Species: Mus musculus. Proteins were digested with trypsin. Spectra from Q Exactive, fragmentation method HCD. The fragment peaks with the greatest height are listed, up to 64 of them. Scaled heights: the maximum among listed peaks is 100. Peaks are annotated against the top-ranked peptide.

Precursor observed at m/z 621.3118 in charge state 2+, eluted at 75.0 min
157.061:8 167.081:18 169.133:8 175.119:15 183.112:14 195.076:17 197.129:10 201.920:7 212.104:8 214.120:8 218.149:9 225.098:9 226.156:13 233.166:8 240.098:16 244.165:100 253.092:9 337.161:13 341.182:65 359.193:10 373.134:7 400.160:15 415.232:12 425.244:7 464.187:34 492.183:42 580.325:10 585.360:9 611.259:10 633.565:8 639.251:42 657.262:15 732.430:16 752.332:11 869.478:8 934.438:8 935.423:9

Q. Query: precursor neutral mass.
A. 1240.609 Da, which is the difference m/z − 1.00728 multiplied by 2.

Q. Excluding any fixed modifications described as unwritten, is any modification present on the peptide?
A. Modified: yes (formylation on S8).

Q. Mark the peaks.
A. [(225.098, "int(DH-CO)"), (226.156, "y2-H2O+"), (240.098, "b2-H2O+"), (244.165, "y2+"), (253.092, "int(DH)"), (341.182, "y3-H2O+"), (359.193, "y3+"), (373.134, "b3+"), (400.160, "int(DHF)"), (492.183, "b4-H2O+"), (585.360, "y5+"), (639.251, "b5-H2O+"), (657.262, "b5+"), (732.430, "y6+"), (752.332, "b6-H2O+"), (869.478, "y7+")]

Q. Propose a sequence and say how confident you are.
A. EQDHFLIS[Formyl]PK
Chance of being right: 90%

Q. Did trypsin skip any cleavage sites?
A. The peptide contains none.

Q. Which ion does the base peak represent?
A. The ion y2+ accounts for m/z 244.165: the last 2 residues (PK), charge 1+.

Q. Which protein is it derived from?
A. Beta-adducin (Add2, Q9QYB8), residues 164 to 173.

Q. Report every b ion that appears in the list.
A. b3 and b5.